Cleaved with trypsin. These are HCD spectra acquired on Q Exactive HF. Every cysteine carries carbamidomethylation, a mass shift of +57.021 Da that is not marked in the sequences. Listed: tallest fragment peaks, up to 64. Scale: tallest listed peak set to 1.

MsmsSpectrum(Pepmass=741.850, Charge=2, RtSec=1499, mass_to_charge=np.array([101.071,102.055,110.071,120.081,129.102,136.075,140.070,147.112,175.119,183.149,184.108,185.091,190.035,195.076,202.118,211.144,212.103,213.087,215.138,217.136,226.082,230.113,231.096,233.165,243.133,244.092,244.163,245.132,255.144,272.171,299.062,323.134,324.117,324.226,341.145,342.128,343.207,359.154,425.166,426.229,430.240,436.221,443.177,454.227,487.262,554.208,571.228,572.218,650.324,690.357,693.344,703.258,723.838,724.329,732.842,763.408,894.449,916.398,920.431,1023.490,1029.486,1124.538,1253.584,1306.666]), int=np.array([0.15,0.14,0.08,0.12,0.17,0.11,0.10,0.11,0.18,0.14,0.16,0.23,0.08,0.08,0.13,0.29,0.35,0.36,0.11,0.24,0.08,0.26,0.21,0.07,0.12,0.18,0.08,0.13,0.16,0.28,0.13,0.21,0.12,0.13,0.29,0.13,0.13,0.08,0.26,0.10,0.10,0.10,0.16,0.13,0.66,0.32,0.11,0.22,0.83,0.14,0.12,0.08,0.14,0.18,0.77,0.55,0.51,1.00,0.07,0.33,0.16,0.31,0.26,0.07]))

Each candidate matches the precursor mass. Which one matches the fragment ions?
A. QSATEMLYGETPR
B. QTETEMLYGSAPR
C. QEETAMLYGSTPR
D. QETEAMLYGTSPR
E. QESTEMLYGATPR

QTETEMLYGSAPR, labeled B. Counting the matched b and y ions gives 2 for A, 13 for B, 2 for C, 4 for D and 2 for E.

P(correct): 99%
Identified fragments: y6+ at 650.324; precursor-H2O++ at 732.842; y5+ at 487.262; y7+ at 763.408; y8+ at 894.449; b2-NH3+ at 213.087; b2-H2O+ at 212.103; y9+ at 1023.490; y10+ at 1124.538; b3-H2O+ at 341.145; y2+ at 272.171; b2+ at 230.113; y11+ at 1253.584; internal ML-CO at 217.136; b5-NH3+ at 572.218; internal TE at 231.096; y1+ at 175.119; b4-NH3+ at 443.177; y2-NH3+ at 255.144; a1+ at 101.071; immonium E at 102.055; internal ML at 245.132; y3+ at 343.207; a2+ at 202.118; b3-NH3+ at 342.128; immonium Y at 136.075; y4+ at 430.240; b6-NH3+ at 703.258; b3+ at 359.154